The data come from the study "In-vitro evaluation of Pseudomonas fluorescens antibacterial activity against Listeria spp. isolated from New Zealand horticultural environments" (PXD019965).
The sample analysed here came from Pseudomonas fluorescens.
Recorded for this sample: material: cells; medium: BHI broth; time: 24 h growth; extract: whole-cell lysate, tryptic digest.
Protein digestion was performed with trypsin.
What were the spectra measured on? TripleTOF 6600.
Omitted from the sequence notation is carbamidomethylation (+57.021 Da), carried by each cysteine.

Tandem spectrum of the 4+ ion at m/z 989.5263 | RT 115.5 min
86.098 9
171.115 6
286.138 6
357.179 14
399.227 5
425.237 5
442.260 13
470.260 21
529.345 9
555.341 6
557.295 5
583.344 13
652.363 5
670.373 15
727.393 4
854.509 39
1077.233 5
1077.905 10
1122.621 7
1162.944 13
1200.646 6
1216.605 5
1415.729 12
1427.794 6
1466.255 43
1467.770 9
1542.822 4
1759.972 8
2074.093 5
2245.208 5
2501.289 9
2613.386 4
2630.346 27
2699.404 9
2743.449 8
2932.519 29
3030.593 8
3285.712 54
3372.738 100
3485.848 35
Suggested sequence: GLDALLSGPTVTSLEEQAVQADERELQHLPLDLIQR
Probability: 99%
Precursor mass error: +1.6 ppm; Share of listed intensity explained: 77%; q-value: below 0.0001; Measured neutral mass: 3954.076 Da; Residues whose order the peaks leave open: G1-L2, P9-T10, E16-Q17, A18-V19, Q20-D22, E23-L29, P30-D32, L33-R36
Identified fragments: 86.098 (L/I immonium) | 171.115 (b2) | 286.138 (b3) | 357.179 (b4) | 470.260 (b5) | 529.345 (y4) | 583.344 (b6) | 652.363 (b7-H2O) | 670.373 (b7) | 727.393 (b8) | 854.509 (y7) | 1122.621 (y19 2+) | 1415.729 (y24 2+) | 1466.255 (y25 2+) | 1759.972 (y14) | 2074.093 (y17) | 2501.289 (y21) | 2630.346 (y22) | 2743.449 (y23) | 3030.593 (y26) | 3285.712 (y29) | 3372.738 (y30) | 3485.848 (y31)